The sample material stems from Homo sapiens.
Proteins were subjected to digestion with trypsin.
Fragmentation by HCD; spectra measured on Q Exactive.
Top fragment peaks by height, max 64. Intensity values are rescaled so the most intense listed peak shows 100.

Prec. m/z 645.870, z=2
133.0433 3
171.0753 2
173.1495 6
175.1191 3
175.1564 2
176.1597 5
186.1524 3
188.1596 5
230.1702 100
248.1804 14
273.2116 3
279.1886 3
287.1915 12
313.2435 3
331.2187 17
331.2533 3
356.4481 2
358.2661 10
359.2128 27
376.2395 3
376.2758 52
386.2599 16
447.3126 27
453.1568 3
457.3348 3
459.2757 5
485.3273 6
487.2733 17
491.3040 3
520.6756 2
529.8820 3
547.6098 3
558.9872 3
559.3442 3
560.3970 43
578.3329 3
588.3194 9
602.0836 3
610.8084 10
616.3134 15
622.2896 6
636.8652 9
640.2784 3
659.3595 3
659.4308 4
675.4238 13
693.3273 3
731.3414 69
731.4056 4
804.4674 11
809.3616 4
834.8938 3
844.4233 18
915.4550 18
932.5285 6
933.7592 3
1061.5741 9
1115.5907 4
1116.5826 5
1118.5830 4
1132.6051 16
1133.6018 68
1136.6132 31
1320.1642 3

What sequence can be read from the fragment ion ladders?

Precursor at m/z 645.870 and 2+, hence neutral mass 1289.725 Da.

Series: y; read from: C-terminus; start: water plus a proton (19.018):
y1 376.2758: +357.2580 = K(+229.16)
y2 447.3126: +71.0368 = A
y3 560.3970: +113.0844 = L/I
y4 675.4238: +115.0268 = D
y5 804.4674: +129.0436 = E
y6 932.5285: +128.0611 = Q
From the final y ion to the whole peptide (MH+): 358.20 = E with the terminal +229.16

b series, N-terminal residue first, counted from a proton (1.007):
b1 359.2128: +358.2055 = E with the terminal +229.16
b2 487.2733: +128.0605 = Q
b3 616.3134: +129.0401 = E
b4 731.3414: +115.0280 = D
b5 844.4233: +113.0819 = L/I
b6 915.4550: +71.0317 = A
What is left from the last b ion to MH+ less water: 357.27 = K(+229.16)

Sequence matched: [TMT6plex]-EQEDLAK[TMT6plex] (theoretical mass 1289.723 Da). These steps cannot tell L from I.

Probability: 99%
What each peak is:
- 376.2758: y1
- 447.3126: y2
- 560.3970: y3
- 675.4238: y4
- 804.4674: y5
- 932.5285: y6
- 359.2128: b1
- 487.2733: b2
- 616.3134: b3
- 731.3414: b4
- 844.4233: b5
- 915.4550: b6
- 358.2661: y1-H2O
- 331.2187: a1
- 459.2757: a2
- 588.3194: a3
- 636.8652: precursor-H2O++
- 230.1702: whole tag